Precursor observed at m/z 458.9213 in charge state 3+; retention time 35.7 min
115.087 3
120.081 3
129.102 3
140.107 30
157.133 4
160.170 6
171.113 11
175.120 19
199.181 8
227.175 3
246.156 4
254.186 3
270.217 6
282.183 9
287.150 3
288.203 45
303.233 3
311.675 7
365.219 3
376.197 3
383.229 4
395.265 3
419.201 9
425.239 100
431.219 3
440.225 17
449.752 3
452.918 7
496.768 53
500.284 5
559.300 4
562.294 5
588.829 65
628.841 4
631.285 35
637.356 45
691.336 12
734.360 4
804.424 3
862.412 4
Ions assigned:
mz,ion
175.120,y1
311.675,y4 2+
376.197,y5 2+
440.225,y6 2+
496.768,y7 2+
588.829,y8 2+
637.356,y9 2+
425.239,y9 3+
383.229,b3
734.360,y5-NH3
862.412,y6-NH3
431.219,y6-H2O 2+
628.841,y9-NH3 2+
365.219,b3-H2O
171.113,a2
452.918,precursor-H2O 3+
254.186,internal-PK[+56.0262]-CO
282.183,internal-PK[+56.0262]
395.265,internal-PK[+56.0262]I
Peptide matches:
1) TPK[+56.0262]IQEQYRR: 90%
Chemical formula: C60H99N19O18 | Calculated mass: 1373.7415 Da | Taxon: Homo sapiens

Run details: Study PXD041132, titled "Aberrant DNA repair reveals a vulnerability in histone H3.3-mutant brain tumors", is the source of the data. Taxon: Homo sapiens. Recorded for this sample: strain: U2OS; material: cells (histone gel bands from total extract). Peptides were produced with trypsin as the protease. How were the spectra acquired? On Q Exactive HF, using HCD.